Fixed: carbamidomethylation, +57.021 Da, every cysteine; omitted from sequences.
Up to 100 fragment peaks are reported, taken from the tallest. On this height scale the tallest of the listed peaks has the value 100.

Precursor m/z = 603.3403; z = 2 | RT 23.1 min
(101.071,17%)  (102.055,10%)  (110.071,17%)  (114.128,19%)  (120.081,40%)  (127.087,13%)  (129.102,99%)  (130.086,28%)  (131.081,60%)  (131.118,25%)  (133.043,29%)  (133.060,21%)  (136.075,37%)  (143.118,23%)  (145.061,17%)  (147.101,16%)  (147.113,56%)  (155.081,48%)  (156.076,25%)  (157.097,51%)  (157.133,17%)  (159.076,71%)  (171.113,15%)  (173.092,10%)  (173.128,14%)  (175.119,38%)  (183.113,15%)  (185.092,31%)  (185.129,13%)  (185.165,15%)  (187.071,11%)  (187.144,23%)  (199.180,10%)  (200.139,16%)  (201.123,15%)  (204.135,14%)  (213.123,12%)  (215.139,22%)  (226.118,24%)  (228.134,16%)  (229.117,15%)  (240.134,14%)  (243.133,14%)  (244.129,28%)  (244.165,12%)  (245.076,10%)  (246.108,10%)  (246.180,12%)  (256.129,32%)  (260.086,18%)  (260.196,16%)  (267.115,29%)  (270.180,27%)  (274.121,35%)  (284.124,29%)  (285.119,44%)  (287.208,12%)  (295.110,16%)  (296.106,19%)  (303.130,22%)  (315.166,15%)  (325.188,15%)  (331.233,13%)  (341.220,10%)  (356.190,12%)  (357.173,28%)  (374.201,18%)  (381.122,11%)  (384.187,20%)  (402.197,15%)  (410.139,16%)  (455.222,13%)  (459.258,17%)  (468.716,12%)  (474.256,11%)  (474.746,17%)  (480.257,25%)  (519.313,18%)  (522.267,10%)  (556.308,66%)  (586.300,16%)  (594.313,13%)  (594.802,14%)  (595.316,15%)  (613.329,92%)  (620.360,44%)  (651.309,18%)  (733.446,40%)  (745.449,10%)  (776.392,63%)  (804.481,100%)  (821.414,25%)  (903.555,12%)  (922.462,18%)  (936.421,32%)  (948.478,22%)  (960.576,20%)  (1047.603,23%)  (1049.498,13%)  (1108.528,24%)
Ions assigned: y1 +K (147.11), y2 +L (260.20), y3 +A (331.23), y5 +ST (519.31), y6 +T (620.36), y7 +L (733.45), y8 +A (804.48), y9 +V (903.56), y10 +G (960.58), y11 +S (1047.60), b2 +SA (159.08), b3 +S (246.11), b4 +G (303.13), b5 +V (402.20), y1-H2O (129.10), y1-NH3 (130.09), b4-H2O (285.12), b5-H2O (384.19), b6-H2O (455.22), a2 (131.08), a5 (374.20), internal SGV-H2O (226.12), internal GVA (228.13), internal SGV (244.13), internal ASGV (315.17), internal GVAL (341.22)
Best match: SASGVALTSTALK (confident)
Modified residues: none
Formula: C51H92N14O19
Precursor error: -0.2 ppm
Matched intensity: 34%
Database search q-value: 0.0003
Termini: one end was not made by the enzyme
Stretches of unproven order: S1-A2, S9-T10

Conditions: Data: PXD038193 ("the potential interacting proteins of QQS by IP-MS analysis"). Organism: Arabidopsis thaliana. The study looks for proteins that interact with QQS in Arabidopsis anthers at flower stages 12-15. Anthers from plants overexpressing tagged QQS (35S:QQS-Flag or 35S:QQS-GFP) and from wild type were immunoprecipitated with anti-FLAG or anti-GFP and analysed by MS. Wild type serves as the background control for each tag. The sample: material: anthers; time: flower stage 12-15; genotype: wild type; extract: anti-FLAG immunoprecipitation. Peptides were produced with trypsin as the protease. Spectra were acquired by HCD fragmentation; the instrument was LTQ.